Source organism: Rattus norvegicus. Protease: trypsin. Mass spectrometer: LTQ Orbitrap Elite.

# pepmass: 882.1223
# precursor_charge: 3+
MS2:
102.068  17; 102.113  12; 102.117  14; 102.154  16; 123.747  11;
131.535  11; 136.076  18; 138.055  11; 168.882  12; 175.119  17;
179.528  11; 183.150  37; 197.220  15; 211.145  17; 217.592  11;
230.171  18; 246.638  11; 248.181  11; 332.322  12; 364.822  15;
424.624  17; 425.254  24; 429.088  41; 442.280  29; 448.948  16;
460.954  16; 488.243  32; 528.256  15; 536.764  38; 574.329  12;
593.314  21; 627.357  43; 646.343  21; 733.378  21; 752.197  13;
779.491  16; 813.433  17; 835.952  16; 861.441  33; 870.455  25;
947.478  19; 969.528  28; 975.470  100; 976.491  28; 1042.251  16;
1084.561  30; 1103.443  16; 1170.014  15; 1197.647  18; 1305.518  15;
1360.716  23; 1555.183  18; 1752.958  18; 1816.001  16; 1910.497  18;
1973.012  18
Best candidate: [TMT6plex]-GANSSSQNPLVYLDVGADGQPLGR (90%)
Mods: a TMT 6/10/11-plex tag on the N-terminus
Chemical formula: C110[13C]4H183N32[15N]O39
Calculated monoisotopic mass: 2643.3455 Da
Bonds covered: 13 of 23
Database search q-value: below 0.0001
Organism: Rattus norvegicus
Fragment matches: imm. Y (136.076); y1 (175.119); tag ion (230.171); y4-NH3 (425.254); y4 (442.280); y6 (627.357); b5 (646.343); b6 (733.378); y8 (813.433); b7 (861.441); y9 (870.455); y10 (969.528); b8 (975.470); y11 (1084.561); y12 (1197.647); y13 (1360.716)